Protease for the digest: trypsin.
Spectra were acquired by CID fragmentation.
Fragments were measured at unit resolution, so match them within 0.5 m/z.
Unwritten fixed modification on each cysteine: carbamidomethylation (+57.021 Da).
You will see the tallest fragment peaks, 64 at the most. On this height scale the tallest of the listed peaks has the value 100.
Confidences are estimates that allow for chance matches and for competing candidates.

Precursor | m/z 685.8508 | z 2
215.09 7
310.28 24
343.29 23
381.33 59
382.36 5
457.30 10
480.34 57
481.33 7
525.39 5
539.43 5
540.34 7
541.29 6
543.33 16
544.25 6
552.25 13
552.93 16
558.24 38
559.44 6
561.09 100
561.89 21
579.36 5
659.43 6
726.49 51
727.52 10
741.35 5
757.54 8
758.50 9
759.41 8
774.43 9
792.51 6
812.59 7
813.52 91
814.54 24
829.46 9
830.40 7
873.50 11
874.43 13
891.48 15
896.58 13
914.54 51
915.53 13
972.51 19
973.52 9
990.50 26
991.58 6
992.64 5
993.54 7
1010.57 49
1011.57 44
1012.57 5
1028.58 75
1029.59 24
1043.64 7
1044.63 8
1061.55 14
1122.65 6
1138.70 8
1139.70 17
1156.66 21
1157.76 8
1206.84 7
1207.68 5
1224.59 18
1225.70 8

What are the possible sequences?
- DVQNTSFVVAYK - almost certain

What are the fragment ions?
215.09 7 b2
310.28 24 y2
343.29 23 b3
381.33 59 y3
382.36 5 y3 13C
457.30 10 b4
480.34 57 y4
481.33 7 y4 13C
525.39 5 ?
539.43 5 ?
540.34 7 b5-H2O
541.29 6 ?
543.33 16 ?
544.25 6 ?
552.25 13 ?
552.93 16 ?
558.24 38 b5
559.44 6 ?
561.09 100 ?
561.89 21 ?
579.36 5 y5
659.43 6 ?
726.49 51 y6
727.52 10 y6 13C
741.35 5 ?
757.54 8 ?
758.50 9 ?
759.41 8 ?
774.43 9 b7-H2O
792.51 6 b7
812.59 7 ?
813.52 91 y7
814.54 24 y7 13C
829.46 9 ?
830.40 7 ?
873.50 11 b8-H2O
874.43 13 b8-NH3
891.48 15 b8
896.58 13 y8-H2O
914.54 51 y8
915.53 13 y8 13C
972.51 19 b9-H2O
973.52 9 ?
990.50 26 b9
991.58 6 b9 13C
992.64 5 ?
993.54 7 ?
1010.57 49 ?
1011.57 44 ?
1012.57 5 ?
1028.58 75 y9
1029.59 24 y9 13C
1043.64 7 b10-H2O
1044.63 8 b10-NH3
1061.55 14 b10
1122.65 6 ?
1138.70 8 y10-H2O
1139.70 17 y10-NH3
1156.66 21 y10
1157.76 8 y10 13C
1206.84 7 ?
1207.68 5 ?
1224.59 18 b11
1225.70 8 b11 13C

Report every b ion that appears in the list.
b2, b3, b4, b5, b7, b8, b9, b10 and b11.

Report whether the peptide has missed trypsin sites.
Count: 0.